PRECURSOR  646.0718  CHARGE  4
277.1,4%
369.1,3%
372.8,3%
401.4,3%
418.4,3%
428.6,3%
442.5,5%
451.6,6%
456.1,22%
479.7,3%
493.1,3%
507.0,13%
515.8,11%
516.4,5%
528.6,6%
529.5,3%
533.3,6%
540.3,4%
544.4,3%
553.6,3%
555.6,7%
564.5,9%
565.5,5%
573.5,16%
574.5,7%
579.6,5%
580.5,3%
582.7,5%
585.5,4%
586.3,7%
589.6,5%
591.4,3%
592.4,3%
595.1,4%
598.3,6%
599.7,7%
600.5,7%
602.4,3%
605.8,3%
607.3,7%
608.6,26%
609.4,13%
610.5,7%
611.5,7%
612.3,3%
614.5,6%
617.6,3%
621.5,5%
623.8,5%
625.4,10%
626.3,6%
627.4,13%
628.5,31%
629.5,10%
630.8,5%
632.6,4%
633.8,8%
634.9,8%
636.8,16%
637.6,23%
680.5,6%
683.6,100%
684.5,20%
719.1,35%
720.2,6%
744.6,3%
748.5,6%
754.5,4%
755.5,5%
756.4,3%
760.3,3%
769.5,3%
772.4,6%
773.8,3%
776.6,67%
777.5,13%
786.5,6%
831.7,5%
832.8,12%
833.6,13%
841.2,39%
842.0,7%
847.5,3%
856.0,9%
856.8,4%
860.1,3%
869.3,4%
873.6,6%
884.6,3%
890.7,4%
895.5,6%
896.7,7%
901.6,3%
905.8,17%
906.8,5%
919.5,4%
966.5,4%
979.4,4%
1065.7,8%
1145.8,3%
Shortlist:
1. QKPDGVFQ[Deamidated]EDAPVIHQEM[Oxidation]IGGLR	probable
Modifications: deamidation on Q8 and oxidation on M18
Molecular formula: C112H177N31O37S
Calculated monoisotopic mass: 2580.2642 Da
Error: -2.4 ppm
Share of listed intensity explained: 39%
Bonds covered: 7 of 22
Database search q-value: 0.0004
Source protein: Complement C3 (C3, P01024)
Observed mass: 2580.258 Da
Ion assignments: 919.5 -> y8, 683.6 -> y12(2+), 456.1 -> y12(3+), 719.1 -> y13(2+), 776.6 -> y14(2+), 841.2 -> y15(2+), 905.8 -> y16(2+), 625.4 -> b6, 772.4 -> b7, 515.8 -> b9(2+), 573.5 -> b10(2+), 608.6 -> b11(2+)

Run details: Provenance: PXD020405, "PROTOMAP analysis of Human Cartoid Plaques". The sample derives from Homo sapiens. enzyme=trypsin. Fragmented by CID. Fragments were measured at unit resolution, so match them within 0.5 m/z.